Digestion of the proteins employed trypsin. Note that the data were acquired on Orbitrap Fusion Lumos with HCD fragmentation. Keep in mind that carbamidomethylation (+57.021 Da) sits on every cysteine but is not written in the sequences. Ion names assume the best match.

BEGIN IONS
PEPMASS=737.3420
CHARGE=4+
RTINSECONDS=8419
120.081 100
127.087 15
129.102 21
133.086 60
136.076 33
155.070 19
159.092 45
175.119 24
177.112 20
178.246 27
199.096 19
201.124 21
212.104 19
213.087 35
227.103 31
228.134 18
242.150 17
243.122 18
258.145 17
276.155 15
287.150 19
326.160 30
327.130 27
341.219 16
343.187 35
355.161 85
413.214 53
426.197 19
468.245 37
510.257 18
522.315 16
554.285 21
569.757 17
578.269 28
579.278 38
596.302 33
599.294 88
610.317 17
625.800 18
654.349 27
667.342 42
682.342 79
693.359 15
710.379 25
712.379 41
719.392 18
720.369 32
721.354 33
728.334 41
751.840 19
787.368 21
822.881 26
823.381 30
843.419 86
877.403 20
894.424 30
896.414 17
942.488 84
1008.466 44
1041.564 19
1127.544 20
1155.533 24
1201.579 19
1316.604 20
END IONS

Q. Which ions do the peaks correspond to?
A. 276.155 -> y2 +EK, 413.214 -> y3 +H, 599.294 -> y4 +W, 712.379 -> y5 +I, 843.419 -> y6 +M, 942.488 -> y7 +V, 1041.564 -> y8 +V, 1201.579 -> y9 +C, 1316.604 -> y10 +D, 751.840 -> y12^2+ +GE, 787.368 -> y13^2+ +A, 822.881 -> y14^2+ +A, 896.414 -> y15^2+ +F, 343.187 -> b2 +WR, 554.285 -> b4 +PN, 682.342 -> b5 +Q, 894.424 -> b7 +PD, 1008.466 -> b8 +N, 1155.533 -> b9 +F, 578.269 -> b9^2+, 129.102 -> y1-H2O, 258.145 -> y2-H2O, 326.160 -> b2-NH3, 877.403 -> b7-NH3, 569.757 -> b9-NH3^2+, 654.349 -> a5, 1127.544 -> a9, 212.104 -> int PN, 213.087 -> int PD, 327.130 -> int PDN, 120.081 -> immonium F, 159.092 -> immonium W, 823.381 -> y14^2+ isotope

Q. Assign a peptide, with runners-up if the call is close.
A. WRPNQPDNFFAAGEDCVVMIWHEK
Posterior probability: 0.99
Other possibilities: none found